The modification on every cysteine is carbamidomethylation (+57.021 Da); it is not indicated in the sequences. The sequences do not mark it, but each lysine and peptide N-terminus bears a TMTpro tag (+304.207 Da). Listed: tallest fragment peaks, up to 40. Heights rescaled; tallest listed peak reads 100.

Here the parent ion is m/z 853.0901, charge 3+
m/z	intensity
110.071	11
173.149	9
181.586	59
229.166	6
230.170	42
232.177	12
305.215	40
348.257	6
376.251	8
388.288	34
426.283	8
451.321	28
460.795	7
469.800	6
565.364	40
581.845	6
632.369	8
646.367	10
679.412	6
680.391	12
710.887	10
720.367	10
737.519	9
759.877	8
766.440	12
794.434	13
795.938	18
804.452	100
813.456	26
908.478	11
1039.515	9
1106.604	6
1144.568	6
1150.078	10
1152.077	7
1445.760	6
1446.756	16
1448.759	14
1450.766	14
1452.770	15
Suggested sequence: KNS[Phospho]QNEEMNNDNK (confidence 99%)
Calculated mass: 2556.2461 Da | Precursor error: +0.9 ppm | Explained intensity: 31% | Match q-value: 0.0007 | Measured neutral mass: 2556.248 Da
Annotation:
- 451.321: y1
- 565.364: y2
- 680.391: y3
- 794.434: y4
- 908.478: y5
- 1039.515: y6
- 737.519: b1
- 426.283: b2++
- 759.877: b7++
- 460.795: b3-H3PO4++
- 581.845: b5-H3PO4++
- 646.367: b6-H3PO4++
- 710.887: b7-H3PO4++
- 305.215: tag ion

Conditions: The biological source of the sample is Plasmodium falciparum 3D7. The sample: strain: 3D7; material: schizonts; treatment: compound 2 for 2 h then washout for 15 min; extract: phosphopeptides (SMOAC TiO2 and Fe-NTA), high pH reversed-phase fraction; tmt mix: PKG-GFP control, pkg T695A and pkg T695E lines (rapamycin treated), 3 biological x 2 technical replicates; fraction: 4. enzyme=trypsin. Instrument and fragmentation method: Orbitrap Eclipse, HCD.